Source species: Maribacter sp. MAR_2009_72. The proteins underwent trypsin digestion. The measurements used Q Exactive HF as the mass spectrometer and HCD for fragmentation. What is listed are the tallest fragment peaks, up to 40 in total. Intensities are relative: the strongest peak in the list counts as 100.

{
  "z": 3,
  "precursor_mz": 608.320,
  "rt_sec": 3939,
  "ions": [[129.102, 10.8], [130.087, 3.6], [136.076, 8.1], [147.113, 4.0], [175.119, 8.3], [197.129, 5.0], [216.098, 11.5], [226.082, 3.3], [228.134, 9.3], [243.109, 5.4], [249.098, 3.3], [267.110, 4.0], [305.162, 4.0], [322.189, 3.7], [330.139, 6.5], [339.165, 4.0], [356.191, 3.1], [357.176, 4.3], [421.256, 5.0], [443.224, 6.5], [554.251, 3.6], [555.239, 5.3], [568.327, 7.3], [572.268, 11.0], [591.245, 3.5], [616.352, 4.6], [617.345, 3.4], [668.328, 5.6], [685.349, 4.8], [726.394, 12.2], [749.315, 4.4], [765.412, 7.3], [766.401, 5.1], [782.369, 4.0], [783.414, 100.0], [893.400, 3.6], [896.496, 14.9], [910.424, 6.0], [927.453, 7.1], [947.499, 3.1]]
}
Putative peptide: TNNLELNQIGGTFVFR, 99%
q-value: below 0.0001; Neutral mass: 1821.938 Da
Peak assignments: {"y1": 175.12, "b2": 216.10, "int. NL": 228.13, "int. NQ": 243.11, "y2-NH3": 305.16, "y2": 322.19, "b3": 330.14, "int. NLE-H2O": 339.17, "int. LNQ": 356.19, "int. NLE": 357.18, "y3": 421.26, "b4": 443.22, "b5-H2O": 554.25, "b5-NH3": 555.24, "y4": 568.33, "b5": 572.27, "y11-H2O++": 617.35, "b6-NH3": 668.33, "b6": 685.35, "y6": 726.39, "y7-H2O": 765.41, "b7-NH3": 782.37, "y7": 783.41, "y8": 896.50, "b8-NH3": 910.42, "b8": 927.45}